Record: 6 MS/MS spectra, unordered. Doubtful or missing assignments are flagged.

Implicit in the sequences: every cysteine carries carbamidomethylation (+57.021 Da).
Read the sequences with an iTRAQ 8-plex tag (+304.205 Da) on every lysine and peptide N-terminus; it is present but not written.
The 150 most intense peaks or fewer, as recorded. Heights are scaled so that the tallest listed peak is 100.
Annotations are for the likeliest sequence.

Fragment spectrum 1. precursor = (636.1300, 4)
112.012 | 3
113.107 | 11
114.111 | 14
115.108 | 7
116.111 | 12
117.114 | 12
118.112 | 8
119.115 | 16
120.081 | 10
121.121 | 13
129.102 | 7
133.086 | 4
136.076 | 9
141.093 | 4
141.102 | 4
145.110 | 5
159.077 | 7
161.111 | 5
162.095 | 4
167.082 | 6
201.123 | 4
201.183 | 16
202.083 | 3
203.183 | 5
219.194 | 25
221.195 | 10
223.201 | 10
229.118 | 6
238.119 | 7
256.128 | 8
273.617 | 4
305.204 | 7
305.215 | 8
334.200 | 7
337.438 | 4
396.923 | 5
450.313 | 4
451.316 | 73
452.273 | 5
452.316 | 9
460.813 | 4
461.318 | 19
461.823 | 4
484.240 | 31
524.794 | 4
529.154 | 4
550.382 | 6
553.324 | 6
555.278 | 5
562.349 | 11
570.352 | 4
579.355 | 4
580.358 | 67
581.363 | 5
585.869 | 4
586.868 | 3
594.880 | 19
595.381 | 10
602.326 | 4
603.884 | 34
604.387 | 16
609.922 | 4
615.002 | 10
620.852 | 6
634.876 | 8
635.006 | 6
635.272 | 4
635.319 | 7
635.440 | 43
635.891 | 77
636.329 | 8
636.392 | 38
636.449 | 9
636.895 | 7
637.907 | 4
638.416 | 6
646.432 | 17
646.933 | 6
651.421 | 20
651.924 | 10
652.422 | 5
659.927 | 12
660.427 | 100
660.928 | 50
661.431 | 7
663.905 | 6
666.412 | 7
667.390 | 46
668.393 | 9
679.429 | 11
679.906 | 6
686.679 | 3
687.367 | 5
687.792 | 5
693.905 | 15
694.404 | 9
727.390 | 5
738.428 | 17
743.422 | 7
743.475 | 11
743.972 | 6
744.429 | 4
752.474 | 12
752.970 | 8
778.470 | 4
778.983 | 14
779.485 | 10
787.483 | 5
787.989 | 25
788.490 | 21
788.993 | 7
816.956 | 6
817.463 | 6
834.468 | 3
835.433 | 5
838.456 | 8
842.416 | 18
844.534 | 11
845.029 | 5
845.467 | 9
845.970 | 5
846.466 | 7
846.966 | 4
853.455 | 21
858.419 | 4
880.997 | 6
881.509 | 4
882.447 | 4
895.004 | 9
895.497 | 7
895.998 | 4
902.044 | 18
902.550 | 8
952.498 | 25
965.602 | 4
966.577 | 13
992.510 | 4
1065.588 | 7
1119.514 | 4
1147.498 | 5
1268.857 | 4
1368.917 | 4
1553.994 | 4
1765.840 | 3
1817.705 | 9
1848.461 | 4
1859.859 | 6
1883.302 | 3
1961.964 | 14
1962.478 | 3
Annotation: 451.316 -> y1, 580.358 -> y2, 667.390 -> y3, 334.200 -> y3^2, 738.428 -> y4, 853.455 -> y5, 461.318 -> b3^2, 603.884 -> b6^2, 660.427 -> b7^2, 752.474 -> b9^2, 787.989 -> b10^2, 844.534 -> b11^2, 902.044 -> b12^2, 562.349 -> y2-H2O, 835.433 -> y5-H2O, 602.326 -> y9-H2O^2, 594.880 -> b6-H2O^2, 651.421 -> b7-H2O^2, 743.475 -> b9-H2O^2, 778.983 -> b10-H2O^2, 159.077 -> int SA, 201.123 -> int LD-CO, 229.118 -> int LD, 238.119 -> int PSA-H2O, 256.128 -> int PSA, 484.240 -> int PSALD, 555.278 -> int PSALDA, 305.215 -> tag ion, 113.107 -> tag reporter, 114.111 -> tag reporter, 115.108 -> tag reporter, 116.111 -> tag reporter, 117.114 -> tag reporter, 118.112 -> tag reporter, 119.115 -> tag reporter, 121.121 -> tag reporter, 452.316 -> y1 M+1, 461.823 -> b3^2 M+1, 581.363 -> y2 M+1, 595.381 -> b6-H2O^2 M+1, 604.387 -> b6^2 M+1, 651.924 -> b7-H2O^2 M+1, 652.422 -> b7-H2O^2 M+2, 660.928 -> b7^2 M+1, 661.431 -> b7^2 M+2, 668.393 -> y3 M+1, 743.972 -> b9-H2O^2 M+1, 752.970 -> b9^2 M+1, 779.485 -> b10-H2O^2 M+1, 788.490 -> b10^2 M+1, 788.993 -> b10^2 M+2, 845.029 -> b11^2 M+1, 902.550 -> b12^2 M+1
Possible identities:
1) AKLPSTIPSALDASEK via the M+1 peak (99%)
Modified residues: only the fixed ones
Formula: C92[13C]21H194N27[15N]3O34
Order not shown by the fragments: A1-L3, P4-T6, P8-S9

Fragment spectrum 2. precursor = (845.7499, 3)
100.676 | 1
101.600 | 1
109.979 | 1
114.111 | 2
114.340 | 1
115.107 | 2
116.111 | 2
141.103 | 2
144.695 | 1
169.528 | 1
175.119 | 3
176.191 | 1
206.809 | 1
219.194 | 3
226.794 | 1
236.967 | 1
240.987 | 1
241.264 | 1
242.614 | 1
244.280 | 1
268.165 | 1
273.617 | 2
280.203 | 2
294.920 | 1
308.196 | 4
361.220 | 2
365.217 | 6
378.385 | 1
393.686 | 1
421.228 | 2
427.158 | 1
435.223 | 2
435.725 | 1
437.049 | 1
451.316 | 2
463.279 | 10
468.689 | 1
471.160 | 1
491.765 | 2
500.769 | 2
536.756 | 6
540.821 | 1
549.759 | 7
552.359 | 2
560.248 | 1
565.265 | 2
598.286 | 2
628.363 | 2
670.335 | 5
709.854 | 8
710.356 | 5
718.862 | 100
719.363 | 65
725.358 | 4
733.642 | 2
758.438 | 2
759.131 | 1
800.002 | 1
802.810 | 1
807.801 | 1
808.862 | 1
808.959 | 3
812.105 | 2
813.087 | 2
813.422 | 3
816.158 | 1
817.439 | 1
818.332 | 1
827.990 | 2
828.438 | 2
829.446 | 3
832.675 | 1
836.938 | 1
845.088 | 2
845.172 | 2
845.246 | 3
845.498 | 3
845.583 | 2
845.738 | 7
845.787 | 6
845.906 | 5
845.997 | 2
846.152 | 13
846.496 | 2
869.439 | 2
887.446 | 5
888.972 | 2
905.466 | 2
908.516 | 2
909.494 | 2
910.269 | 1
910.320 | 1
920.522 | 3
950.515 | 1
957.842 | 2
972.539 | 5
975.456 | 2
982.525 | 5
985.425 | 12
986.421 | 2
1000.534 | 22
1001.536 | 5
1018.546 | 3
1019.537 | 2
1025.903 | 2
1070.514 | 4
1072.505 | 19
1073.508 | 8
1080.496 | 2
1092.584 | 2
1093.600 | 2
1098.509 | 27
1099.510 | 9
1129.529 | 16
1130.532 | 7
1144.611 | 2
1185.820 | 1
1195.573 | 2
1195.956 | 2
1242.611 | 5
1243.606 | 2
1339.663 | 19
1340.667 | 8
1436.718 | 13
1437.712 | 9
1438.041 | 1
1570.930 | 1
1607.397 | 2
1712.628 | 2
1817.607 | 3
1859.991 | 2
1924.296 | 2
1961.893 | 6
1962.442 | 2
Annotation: none
Possible identities: unidentified

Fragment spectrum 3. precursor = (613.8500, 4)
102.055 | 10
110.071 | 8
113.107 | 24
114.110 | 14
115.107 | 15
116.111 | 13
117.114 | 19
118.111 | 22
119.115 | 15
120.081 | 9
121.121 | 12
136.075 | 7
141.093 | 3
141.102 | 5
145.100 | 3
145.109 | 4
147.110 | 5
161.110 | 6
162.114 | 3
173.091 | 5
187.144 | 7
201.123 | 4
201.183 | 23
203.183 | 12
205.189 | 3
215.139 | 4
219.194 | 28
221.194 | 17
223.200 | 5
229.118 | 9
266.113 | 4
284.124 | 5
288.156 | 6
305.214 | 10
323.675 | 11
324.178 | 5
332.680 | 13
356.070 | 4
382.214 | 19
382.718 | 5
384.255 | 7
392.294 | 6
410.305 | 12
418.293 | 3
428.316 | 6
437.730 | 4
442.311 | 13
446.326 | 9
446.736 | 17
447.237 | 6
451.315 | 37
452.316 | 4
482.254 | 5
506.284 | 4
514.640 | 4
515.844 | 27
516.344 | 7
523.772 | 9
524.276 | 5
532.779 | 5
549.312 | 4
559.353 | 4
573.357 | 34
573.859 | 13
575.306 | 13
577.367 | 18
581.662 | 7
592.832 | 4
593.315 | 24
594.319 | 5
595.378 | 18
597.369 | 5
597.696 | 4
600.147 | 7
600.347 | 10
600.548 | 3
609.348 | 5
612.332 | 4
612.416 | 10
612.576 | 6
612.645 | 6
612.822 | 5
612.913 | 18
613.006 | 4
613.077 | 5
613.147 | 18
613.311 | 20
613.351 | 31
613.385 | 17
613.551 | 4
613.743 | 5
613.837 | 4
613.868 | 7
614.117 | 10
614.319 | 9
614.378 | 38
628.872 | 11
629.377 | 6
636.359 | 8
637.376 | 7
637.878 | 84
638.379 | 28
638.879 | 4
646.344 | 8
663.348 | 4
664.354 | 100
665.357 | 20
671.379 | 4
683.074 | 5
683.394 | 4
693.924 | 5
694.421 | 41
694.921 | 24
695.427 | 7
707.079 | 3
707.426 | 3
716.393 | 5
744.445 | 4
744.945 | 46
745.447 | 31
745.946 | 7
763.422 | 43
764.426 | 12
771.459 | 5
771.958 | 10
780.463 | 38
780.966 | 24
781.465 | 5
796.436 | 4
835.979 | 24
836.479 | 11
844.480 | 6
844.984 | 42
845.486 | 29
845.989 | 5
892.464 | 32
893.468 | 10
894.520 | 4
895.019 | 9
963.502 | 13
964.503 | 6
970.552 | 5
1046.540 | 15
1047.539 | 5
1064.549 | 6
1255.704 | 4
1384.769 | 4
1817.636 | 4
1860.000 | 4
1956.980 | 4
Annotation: 451.315 -> y1, 442.311 -> y2^2, 515.844 -> y3^2, 573.357 -> y4^2, 637.878 -> y5^2, 694.421 -> y6^2, 744.945 -> y7^2, 780.463 -> y8^2, 844.984 -> y9^2, 894.520 -> y10^2, 506.284 -> b3, 593.315 -> b4, 664.354 -> b5, 763.422 -> b6, 892.464 -> b7, 963.502 -> b8, 1064.549 -> b9, 628.872 -> y5-H2O^2, 771.459 -> y8-H2O^2, 835.979 -> y9-H2O^2, 575.306 -> b4-H2O, 646.344 -> b5-H2O, 1046.540 -> b9-H2O, 636.359 -> a5, 609.348 -> parent-NH3^4, 173.091 -> int AT, 187.144 -> int TL-CO, 201.123 -> int VE-CO, 215.139 -> int TL, 229.118 -> int VE, 102.055 -> imm. E, 305.214 -> tag ion, 113.107 -> tag reporter, 114.110 -> tag reporter, 115.107 -> tag reporter, 116.111 -> tag reporter, 117.114 -> tag reporter, 118.111 -> tag reporter, 119.115 -> tag reporter, 121.121 -> tag reporter, 452.316 -> y1 M+1, 516.344 -> y3^2 M+1, 573.859 -> y4^2 M+1, 594.319 -> b4 M+1, 629.377 -> y5-H2O^2 M+1, 638.379 -> y5^2 M+1, 638.879 -> y5^2 M+2, 665.357 -> b5 M+1, 694.921 -> y6^2 M+1, 695.427 -> y6^2 M+2, 745.447 -> y7^2 M+1, 745.946 -> y7^2 M+2, 764.426 -> b6 M+1, 771.958 -> y8-H2O^2 M+1, 780.966 -> y8^2 M+1, 781.465 -> y8^2 M+2, 836.479 -> y9-H2O^2 M+1, 845.486 -> y9^2 M+1, 845.989 -> y9^2 M+2, 893.468 -> b7 M+1, 895.019 -> y10^2 M+1, 964.503 -> b8 M+1, 1047.539 -> b9-H2O M+1
Possible identities:
1) SGGSAVEATLEDFKK via the M+1 peak (99%)
Modified residues: only the fixed ones
Formula: C87[13C]21H179N26[15N]3O34
Order not shown by the fragments: S1-G3

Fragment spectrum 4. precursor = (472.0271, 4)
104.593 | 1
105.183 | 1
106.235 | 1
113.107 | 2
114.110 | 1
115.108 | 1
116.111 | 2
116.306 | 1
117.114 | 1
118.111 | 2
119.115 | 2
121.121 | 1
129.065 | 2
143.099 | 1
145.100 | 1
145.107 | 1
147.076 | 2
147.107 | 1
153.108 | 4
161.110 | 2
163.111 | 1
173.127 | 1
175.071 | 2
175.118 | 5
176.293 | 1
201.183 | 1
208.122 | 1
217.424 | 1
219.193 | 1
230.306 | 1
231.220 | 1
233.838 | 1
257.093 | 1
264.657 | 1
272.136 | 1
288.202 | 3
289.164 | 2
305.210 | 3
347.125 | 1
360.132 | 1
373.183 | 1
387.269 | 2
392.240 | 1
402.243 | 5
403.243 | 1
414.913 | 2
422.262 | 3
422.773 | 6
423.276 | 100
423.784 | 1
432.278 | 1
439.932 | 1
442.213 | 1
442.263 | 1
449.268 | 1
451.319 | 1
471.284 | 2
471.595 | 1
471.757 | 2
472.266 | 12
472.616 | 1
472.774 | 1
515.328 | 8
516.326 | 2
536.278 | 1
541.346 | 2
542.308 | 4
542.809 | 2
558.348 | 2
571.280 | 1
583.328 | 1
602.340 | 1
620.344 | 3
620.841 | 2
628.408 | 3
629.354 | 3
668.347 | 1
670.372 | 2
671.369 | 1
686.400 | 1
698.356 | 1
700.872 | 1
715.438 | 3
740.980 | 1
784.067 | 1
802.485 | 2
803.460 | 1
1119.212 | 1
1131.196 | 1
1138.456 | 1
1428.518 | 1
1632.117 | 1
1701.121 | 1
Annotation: 175.118 -> y1, 289.164 -> y2, 402.243 -> y3, 515.328 -> y4, 628.408 -> y5, 715.438 -> y6, 802.485 -> y7, 392.240 -> b1, 449.268 -> b2, 536.278 -> b3, 542.308 -> b5^2, 629.354 -> b7^2, 272.136 -> y2-NH3, 620.344 -> b7-H2O^2, 305.210 -> tag ion, 113.107 -> tag reporter, 114.110 -> tag reporter, 115.108 -> tag reporter, 116.111 -> tag reporter, 117.114 -> tag reporter, 118.111 -> tag reporter, 119.115 -> tag reporter, 121.121 -> tag reporter, 403.243 -> y3 M+1, 516.326 -> y4 M+1, 542.809 -> b5^2 M+1, 620.841 -> b7-H2O^2 M+1
Possible identities:
1) SGSDKSSLLINR (99%)
Modified residues: only the fixed ones
Formula: C66[13C]14H141N23[15N]2O26
Precursor error: -5.1 ppm
Order not shown by the fragments: D4-K5

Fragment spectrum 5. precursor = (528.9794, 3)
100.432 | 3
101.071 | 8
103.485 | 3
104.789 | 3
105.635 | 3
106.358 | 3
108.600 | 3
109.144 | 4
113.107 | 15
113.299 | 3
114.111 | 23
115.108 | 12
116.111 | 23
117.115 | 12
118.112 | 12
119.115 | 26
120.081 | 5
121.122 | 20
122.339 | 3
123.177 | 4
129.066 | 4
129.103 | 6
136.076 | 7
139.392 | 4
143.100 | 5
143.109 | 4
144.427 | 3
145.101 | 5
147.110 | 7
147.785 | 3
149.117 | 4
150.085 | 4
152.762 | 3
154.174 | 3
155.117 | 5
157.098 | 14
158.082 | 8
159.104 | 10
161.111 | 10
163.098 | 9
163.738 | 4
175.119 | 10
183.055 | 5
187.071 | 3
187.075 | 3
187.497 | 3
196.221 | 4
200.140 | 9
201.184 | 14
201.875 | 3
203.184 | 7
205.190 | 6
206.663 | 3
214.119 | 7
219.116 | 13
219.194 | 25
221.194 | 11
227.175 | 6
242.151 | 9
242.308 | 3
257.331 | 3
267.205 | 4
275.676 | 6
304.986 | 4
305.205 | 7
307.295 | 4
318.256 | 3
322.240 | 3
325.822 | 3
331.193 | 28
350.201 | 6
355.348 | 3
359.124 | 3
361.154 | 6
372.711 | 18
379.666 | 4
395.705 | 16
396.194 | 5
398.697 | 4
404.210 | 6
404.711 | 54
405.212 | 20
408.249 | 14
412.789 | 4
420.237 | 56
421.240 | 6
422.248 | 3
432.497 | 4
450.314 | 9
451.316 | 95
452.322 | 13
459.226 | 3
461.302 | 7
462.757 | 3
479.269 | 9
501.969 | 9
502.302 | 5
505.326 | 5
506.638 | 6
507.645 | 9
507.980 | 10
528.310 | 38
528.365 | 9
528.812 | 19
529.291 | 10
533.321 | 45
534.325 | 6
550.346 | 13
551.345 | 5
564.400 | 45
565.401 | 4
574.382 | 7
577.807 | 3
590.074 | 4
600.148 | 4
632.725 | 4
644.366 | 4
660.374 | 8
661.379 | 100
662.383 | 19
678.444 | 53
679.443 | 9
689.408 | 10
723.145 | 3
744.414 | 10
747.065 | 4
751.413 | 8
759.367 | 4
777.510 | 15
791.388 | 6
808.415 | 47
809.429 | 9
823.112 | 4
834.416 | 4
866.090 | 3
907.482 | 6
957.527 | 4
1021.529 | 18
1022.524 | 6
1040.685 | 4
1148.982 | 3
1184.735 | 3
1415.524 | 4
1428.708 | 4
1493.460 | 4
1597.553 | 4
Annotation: 451.316 -> y1, 564.400 -> y2, 678.444 -> y3, 777.510 -> y4, 420.237 -> b1, 533.321 -> b2, 661.379 -> b3, 808.415 -> b4, 907.482 -> b5, 1021.529 -> b6, 744.414 -> b4-CH4SO, 791.388 -> b4-NH3, 957.527 -> b6-CH4SO, 505.326 -> a2, 507.645 -> parent-CH4SO^3, 214.119 -> int VN, 242.151 -> int LQ, 361.154 -> int M[+15.9949]VN, 101.071 -> imm. Q, 113.107 -> tag reporter, 114.111 -> tag reporter, 115.108 -> tag reporter, 116.111 -> tag reporter, 117.115 -> tag reporter, 118.112 -> tag reporter, 119.115 -> tag reporter, 121.122 -> tag reporter, 421.240 -> b1 M+1, 422.248 -> b1 M+2, 452.322 -> y1 M+1, 507.980 -> parent-CH4SO^3 M+1, 534.325 -> b2 M+1, 565.401 -> y2 M+1, 662.383 -> b3 M+1, 679.443 -> y3 M+1, 809.429 -> b4 M+1, 1022.524 -> b6 M+1
Possible identities:
1) DLQM[+15.9949]VNIK (99%)
Modified residues: oxidation on M4
Formula: C55[13C]14H121N17[15N]2O20S
Precursor error: -0.2 ppm
Order not shown by the fragments: none

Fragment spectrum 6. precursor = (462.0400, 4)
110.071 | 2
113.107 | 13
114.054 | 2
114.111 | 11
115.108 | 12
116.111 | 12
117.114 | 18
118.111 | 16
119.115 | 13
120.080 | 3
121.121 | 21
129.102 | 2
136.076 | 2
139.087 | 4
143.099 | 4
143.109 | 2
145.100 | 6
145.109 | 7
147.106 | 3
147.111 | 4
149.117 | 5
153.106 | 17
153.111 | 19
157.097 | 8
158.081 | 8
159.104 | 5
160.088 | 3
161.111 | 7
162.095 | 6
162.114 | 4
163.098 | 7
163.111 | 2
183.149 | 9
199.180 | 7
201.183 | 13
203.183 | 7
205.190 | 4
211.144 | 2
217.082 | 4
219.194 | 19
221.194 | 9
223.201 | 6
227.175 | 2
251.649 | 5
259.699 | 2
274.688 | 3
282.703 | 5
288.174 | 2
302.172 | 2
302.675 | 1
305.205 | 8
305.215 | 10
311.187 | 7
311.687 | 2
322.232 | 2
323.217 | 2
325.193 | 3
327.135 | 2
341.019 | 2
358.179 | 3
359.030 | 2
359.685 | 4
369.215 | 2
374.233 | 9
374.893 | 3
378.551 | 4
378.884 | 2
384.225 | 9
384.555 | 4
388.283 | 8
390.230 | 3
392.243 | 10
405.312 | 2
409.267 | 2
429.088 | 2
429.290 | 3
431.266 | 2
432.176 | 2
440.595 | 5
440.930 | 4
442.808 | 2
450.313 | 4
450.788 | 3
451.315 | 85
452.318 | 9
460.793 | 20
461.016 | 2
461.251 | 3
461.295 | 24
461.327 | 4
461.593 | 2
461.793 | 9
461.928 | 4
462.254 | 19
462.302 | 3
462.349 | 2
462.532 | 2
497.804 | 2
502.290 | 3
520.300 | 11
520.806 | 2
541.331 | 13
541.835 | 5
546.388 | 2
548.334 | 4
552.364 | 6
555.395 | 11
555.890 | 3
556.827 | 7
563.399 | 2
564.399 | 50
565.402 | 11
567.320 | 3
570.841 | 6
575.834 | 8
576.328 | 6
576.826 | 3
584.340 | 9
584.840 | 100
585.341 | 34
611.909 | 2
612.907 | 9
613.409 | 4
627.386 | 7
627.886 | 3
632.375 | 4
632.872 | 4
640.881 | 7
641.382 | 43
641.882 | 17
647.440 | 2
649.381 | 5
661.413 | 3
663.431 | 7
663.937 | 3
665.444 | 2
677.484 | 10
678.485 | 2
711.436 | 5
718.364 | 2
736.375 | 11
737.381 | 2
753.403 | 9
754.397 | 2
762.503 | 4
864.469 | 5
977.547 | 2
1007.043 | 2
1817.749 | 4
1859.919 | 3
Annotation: 451.315 -> y1, 564.399 -> y2, 282.703 -> y2^2, 677.484 -> y3, 555.395 -> y4^2, 612.907 -> y5^2, 663.431 -> y6^2, 520.300 -> b2, 736.375 -> b4, 584.840 -> b5^2, 641.382 -> b6^2, 546.388 -> y2-H2O, 502.290 -> b2-H2O, 718.364 -> b4-H2O, 575.834 -> b5-H2O^2, 576.328 -> b5-NH3^2, 632.375 -> b6-H2O^2, 199.180 -> int LL-CO, 217.082 -> int TD, 227.175 -> int LL, 548.334 -> int DK, 649.381 -> int TDK, 661.413 -> int DKL, 305.215 -> tag ion, 113.107 -> tag reporter, 114.111 -> tag reporter, 115.108 -> tag reporter, 116.111 -> tag reporter, 117.114 -> tag reporter, 118.111 -> tag reporter, 119.115 -> tag reporter, 121.121 -> tag reporter, 452.318 -> y1 M+1, 555.890 -> y4^2 M+1, 565.402 -> y2 M+1, 576.826 -> b5-NH3^2 M+1, 585.341 -> b5^2 M+1, 613.409 -> y5^2 M+1, 632.872 -> b6-H2O^2 M+1, 641.882 -> b6^2 M+1, 663.937 -> y6^2 M+1, 678.485 -> y3 M+1, 737.381 -> b4 M+1
Possible identities:
1) QSTDKLLK (85%)
2) SQTDKLLK (15%)
The peaks leave doubt about the order of one residue pair.
Modified residues: only the fixed ones
Formula: C61[13C]21H145N20[15N]3O23
Precursor error: -10.3 ppm
Order not shown by the fragments: Q1-S2

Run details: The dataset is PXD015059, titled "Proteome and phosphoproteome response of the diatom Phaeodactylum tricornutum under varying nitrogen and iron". Sampled organism(s): Phaeodactylum tricornutum. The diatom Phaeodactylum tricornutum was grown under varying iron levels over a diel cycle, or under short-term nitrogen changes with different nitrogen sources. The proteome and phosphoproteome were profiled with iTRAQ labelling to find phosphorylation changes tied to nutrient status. Instrument: LTQ Orbitrap Velos.